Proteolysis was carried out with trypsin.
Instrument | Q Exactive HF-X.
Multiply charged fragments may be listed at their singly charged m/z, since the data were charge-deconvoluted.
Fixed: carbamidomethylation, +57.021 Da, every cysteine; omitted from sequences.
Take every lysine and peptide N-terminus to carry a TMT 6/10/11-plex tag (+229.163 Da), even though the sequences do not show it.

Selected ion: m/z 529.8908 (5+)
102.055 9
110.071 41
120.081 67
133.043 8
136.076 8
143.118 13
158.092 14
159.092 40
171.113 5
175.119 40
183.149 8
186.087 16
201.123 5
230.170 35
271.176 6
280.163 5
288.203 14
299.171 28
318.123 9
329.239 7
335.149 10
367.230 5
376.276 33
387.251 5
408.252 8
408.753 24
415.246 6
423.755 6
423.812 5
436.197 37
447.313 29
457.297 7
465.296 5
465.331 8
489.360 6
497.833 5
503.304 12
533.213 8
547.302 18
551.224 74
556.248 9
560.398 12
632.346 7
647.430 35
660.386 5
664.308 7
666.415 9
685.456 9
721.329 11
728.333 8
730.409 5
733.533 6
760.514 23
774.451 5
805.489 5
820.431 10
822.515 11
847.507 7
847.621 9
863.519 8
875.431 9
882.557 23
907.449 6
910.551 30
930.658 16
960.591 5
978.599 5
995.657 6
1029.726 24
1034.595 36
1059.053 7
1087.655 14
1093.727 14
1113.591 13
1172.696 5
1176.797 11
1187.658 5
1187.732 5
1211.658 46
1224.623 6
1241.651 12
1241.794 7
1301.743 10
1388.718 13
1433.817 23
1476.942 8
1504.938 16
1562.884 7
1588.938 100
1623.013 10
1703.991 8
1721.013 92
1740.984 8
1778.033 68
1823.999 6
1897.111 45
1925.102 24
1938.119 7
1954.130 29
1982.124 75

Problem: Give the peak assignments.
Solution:
175.12: y1
335.15: y2
436.20: y3
551.22: y4
664.31: y5
721.33: y6
329.24: b1
685.46: b4
822.52: b5
1034.60: b7
1504.94: b9
1721.01: b11
1778.03: b12
1925.10: b13
1982.12: b14
158.09: y1-NH3
318.12: y2-NH3
533.21: y4-H2O
805.49: b5-NH3
1703.99: b11-NH3
1476.94: a9
1897.11: a13
1954.13: a14
143.12: GI-CO internal
171.11: GI internal
201.12: VT internal
110.07: immonium H
120.08: immonium F
133.04: immonium C(cam)
230.17: intact tag

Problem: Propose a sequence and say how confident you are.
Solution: VVTRHPDLKTDGFGIDTCR (0.99)